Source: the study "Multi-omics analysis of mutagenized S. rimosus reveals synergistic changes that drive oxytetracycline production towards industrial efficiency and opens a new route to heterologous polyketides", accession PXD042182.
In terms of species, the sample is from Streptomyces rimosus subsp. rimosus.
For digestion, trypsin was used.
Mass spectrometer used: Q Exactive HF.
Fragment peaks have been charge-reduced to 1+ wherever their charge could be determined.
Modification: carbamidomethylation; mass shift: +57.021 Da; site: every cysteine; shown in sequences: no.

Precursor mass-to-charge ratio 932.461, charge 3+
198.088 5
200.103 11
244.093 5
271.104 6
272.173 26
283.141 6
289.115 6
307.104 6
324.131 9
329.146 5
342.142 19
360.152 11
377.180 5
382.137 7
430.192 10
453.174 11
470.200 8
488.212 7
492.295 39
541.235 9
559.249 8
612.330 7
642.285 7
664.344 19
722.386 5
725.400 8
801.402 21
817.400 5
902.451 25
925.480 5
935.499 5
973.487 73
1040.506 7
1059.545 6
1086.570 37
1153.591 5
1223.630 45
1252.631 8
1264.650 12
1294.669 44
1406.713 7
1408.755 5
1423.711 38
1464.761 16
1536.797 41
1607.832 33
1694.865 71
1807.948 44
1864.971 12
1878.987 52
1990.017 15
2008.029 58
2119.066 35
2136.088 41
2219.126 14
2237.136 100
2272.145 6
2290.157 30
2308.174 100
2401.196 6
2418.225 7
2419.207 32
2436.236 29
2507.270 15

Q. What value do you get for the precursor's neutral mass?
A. 2794.361 Da, i.e. (m/z − 1.00728) × 3.

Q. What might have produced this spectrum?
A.
#1 GSGSAQATQEALSALEAHIATHGDGFLR - secure

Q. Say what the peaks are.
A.
2237.136,y21
2308.174,y22
973.487,y9
1694.865,y16
2008.029,y19
1878.987,y18
1223.630,y11
1807.948,y17
1294.669,y12
1536.797,y14
2136.088,y20
492.295,y4
1423.711,y13
1086.570,y10
2119.066,y20-NH3
1607.832,y15
2419.207,y23-NH3
2290.157,y22-H2O
2436.236,y23
902.451,y8
801.402,y7
664.344,y6
342.142,b5-H2O
2507.270,y24
1990.017,y19-H2O
2219.126,y21-H2O
360.152,b5
200.103,internal AQ
430.192,internal ATQE
541.235,b7-H2O
559.249,b7
470.200,b6-H2O
2418.225,y23-H2O
642.285,b8-H2O
488.212,b6
289.115,b4
271.104,b4-H2O
1059.545,y20-H2O++
329.146,internal QEA

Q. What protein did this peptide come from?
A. Antitoxin (SRIMR7_13220, A0ABY3YYJ5), residues 49 to 76.